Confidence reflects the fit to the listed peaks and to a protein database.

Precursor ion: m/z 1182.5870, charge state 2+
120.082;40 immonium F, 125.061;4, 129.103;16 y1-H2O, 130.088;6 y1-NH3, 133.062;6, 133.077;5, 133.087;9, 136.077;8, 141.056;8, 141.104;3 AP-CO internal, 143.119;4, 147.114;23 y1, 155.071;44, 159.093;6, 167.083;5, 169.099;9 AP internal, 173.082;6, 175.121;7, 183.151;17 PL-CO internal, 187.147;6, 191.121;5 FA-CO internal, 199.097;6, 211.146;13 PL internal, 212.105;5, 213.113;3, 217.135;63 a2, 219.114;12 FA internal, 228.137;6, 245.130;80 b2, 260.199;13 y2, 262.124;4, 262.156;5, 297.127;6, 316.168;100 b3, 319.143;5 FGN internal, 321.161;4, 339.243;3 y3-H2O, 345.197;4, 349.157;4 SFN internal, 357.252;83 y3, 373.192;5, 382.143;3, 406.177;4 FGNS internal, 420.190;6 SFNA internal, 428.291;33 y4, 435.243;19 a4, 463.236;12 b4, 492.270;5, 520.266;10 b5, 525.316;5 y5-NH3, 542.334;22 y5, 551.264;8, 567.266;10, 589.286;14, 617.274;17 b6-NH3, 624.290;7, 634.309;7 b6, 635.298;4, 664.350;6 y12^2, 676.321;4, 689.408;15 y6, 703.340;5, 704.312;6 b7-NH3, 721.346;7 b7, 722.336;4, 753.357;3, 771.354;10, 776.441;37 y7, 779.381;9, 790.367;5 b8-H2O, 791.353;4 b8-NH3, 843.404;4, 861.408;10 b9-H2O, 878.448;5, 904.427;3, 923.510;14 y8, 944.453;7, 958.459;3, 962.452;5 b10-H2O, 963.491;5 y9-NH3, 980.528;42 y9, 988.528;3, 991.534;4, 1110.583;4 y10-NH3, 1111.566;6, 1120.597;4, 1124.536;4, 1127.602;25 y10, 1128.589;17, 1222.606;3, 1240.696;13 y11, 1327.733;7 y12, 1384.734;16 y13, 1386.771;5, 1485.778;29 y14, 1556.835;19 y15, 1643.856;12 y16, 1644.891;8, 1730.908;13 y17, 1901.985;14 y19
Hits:
- PFAFGNSSATGSLFGFSFNAPLK (0.98)
Chemical formula: C112H158N26O31 | Mass error: +0.3 ppm | Bond coverage: 21 of 22 | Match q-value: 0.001 | Observed mass: 2363.159 Da | Specificity: one end was not made by the enzyme | Residues the ladder does not order: P1-F2

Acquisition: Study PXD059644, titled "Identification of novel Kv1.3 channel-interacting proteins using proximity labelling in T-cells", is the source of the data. The analysed material came from Homo sapiens. Enzymatic digestion was performed using trypsin. Acquisition instrument: Q Exactive. Processing: isotope clusters collapsed and converted to charge 1; other peaks left as measured.